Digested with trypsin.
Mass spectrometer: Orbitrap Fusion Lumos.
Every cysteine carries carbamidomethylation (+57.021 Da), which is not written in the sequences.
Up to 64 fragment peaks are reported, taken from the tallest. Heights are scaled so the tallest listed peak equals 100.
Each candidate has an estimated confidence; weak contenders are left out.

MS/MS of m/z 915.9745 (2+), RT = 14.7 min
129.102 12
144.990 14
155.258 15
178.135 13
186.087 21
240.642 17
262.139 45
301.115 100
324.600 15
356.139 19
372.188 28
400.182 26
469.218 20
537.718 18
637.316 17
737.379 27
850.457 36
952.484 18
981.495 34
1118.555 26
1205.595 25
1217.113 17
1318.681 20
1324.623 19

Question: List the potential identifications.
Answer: ANDVLLSHMITFLNDK
Assignment confidence: 0.99

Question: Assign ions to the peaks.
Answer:
y1-H2O	129.10
b2	186.09
y2	262.14
b3	301.12
SHM internal	356.14
a4	372.19
b4	400.18
LSHM internal	469.22
y6	737.38
b9	981.50
y9	1118.56
y10	1205.60
y11	1318.68

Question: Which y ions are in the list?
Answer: y2, y6, y9, y10 and y11.